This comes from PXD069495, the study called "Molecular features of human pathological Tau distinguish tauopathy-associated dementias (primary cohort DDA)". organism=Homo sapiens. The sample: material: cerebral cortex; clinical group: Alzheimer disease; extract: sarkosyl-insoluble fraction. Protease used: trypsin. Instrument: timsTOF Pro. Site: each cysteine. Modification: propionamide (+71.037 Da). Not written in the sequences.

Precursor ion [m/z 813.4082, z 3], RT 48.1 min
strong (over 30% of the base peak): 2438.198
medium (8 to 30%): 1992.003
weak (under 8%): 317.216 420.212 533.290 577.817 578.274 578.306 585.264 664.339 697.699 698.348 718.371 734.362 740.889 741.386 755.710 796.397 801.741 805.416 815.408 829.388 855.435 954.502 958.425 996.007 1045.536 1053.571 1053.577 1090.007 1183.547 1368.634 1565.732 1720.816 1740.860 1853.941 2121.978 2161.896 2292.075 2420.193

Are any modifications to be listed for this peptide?
None to report.

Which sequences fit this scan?
* SSSSVHLMEPQTTVVHNATDGIK, probability 0.99

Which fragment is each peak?
y3 at 317.216, y5 at 533.290, y11^2 at 577.817, b6 at 585.264, b7 at 698.348, y7 at 718.371, y14^2 at 740.889, y14^2 isotope at 741.386, y15-18^2 at 796.397, y15^2 at 805.416, b8 at 829.388, y8 at 855.435, y9 at 954.502, b9 at 958.425, y18^2 at 996.007, y19^2 at 1045.536, y10 at 1053.571, b21^2 at 1090.007, b11 at 1183.547, b13-17 at 1368.634, b16 at 1720.816, y16 at 1740.860, y17 at 1853.941, b20 at 2121.978, b22 at 2292.075, p at 2438.198

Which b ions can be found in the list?
b6, b7, b8, b9, b11, b16, b20, b21 and b22.